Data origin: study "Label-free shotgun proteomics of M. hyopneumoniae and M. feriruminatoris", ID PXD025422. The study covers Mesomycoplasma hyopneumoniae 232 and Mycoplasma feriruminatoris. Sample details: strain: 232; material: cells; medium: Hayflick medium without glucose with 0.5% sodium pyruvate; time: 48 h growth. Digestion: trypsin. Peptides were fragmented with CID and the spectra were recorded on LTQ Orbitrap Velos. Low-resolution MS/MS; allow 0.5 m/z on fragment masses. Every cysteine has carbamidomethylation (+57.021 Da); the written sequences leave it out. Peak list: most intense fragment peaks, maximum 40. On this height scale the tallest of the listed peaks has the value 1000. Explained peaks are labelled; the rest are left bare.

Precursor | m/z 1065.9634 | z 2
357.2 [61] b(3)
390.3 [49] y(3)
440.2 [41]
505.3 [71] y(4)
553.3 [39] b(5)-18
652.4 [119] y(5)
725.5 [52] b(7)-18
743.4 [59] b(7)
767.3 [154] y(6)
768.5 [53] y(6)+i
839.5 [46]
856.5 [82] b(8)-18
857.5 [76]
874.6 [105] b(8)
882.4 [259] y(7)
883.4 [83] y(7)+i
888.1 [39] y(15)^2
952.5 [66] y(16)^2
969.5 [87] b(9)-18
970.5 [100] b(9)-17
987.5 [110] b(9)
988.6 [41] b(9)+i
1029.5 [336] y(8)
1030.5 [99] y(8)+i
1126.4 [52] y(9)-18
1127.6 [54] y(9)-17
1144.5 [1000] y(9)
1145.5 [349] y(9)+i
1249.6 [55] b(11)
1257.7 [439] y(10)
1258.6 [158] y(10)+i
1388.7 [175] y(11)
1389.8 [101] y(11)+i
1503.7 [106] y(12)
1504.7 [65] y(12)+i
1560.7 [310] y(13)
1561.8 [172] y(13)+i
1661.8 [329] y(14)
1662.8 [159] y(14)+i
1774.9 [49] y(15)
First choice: INELTGDMIDFDDFDNEK [99%]
Elemental formula: C91H135N21O36S; Calculated mass: 2129.9099 Da; Intensity explained: 97%; Stretches of unproven order: I1-N2, N16-K18